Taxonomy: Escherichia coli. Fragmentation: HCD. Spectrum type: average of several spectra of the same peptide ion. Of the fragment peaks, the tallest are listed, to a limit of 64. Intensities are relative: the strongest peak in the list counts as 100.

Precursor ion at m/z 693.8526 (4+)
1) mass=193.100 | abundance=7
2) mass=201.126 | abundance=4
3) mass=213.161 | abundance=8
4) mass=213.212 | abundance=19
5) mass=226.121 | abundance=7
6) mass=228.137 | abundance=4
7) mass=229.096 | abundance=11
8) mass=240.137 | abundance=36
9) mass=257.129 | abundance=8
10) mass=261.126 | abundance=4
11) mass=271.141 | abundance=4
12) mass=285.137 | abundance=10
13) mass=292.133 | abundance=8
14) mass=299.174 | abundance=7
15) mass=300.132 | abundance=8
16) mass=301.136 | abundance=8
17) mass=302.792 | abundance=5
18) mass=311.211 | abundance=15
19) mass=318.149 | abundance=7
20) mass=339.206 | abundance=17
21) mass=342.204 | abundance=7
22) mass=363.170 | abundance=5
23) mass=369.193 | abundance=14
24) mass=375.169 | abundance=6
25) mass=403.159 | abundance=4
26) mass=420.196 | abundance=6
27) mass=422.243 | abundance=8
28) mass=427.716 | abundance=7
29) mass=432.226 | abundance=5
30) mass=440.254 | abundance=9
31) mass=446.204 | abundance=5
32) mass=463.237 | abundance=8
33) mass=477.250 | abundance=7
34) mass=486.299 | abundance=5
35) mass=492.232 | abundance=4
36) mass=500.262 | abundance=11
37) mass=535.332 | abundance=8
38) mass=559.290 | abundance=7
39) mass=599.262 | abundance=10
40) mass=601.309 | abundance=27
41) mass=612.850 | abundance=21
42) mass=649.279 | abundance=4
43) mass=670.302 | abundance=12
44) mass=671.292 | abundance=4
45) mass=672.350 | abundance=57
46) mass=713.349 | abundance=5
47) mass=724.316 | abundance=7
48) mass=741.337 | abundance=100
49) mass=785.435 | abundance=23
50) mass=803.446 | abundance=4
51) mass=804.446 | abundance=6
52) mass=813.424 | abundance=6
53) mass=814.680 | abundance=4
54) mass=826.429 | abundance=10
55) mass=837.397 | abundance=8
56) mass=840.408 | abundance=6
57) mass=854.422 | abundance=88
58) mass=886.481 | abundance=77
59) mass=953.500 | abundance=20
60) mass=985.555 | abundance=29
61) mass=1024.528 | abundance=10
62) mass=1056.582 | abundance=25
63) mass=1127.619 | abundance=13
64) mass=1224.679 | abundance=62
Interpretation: FHANEAAIVAQAGYPAAVTIATNMAGRG (fairly high, 90%)
Mods: none
Chemical formula: C121H190N36O37S
Cleavages seen: 7 of 27
Fragment ions: 240.137 [PAA internal]; 257.129 [QAG internal]; 271.141 [AQA internal]; 285.137 [b2]; 292.133 [AGY internal]; 299.174 [VAQ internal]; 300.132 [b5^2+]; 318.149 [GYP internal]; 339.206 [PAAV internal]; 420.196 [QAGY internal]; 427.716 [b8^2+]; 440.254 [PAAVT internal]; 477.250 [b9^2+]; 599.262 [b5]; 670.302 [b6]; 713.349 [b14-18^2+]; 724.316 [b7-17]; 741.337 [b7]; 826.429 [a8]; 837.397 [b8-17]; 854.422 [b8]; 953.500 [b9]; 1024.528 [b10]